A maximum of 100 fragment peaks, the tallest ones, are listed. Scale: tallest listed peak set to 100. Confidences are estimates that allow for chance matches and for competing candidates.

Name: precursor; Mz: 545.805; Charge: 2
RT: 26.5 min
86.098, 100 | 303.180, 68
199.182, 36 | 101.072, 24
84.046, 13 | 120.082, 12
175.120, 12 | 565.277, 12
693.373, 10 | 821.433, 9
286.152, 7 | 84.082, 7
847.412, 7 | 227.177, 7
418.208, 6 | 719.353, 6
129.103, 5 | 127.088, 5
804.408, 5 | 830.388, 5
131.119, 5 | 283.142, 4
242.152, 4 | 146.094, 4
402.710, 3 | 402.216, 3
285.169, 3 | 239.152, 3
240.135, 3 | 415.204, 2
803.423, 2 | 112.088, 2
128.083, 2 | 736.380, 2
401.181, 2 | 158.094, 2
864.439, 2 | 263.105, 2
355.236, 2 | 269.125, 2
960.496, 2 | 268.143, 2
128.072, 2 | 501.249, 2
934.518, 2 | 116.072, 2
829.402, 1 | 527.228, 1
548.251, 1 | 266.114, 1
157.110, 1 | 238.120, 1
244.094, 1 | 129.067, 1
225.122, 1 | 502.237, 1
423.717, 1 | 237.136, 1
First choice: LLQK[+43.0058]FDQR
Posterior probability: 75%
Alternatives: [+43.0058]-LLQKFDQR, probability 15%
These differ only in where the modification sits.
Neutral mass: 1089.595 Da
Labelled peaks (best match):
immonium Q-NH3	84.046
immonium L/I	86.098
immonium Q	101.072
immonium R-NH3	112.088
immonium F	120.082
y1-H2O+	157.110
y1-NH3+	158.094
y1+	175.120
a2+	199.182
b2+	227.177
int. LQ	242.152
int. DQ	244.094
int. FD	263.105
y4++	283.142
y2-H2O+	285.169
y2-NH3+	286.152
y2+	303.180
b3+	355.236
y3-NH3+	401.181
y3+	418.208
y6-H2O++	423.717
y4-NH3+	548.251
y4+	565.277
y5-NH3+	719.353
y5+	736.380
y6-NH3+	847.412
y6+	864.439
y7-NH3+	960.496

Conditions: The digesting enzyme was trypsin. The peptide ions were fragmented by HCD.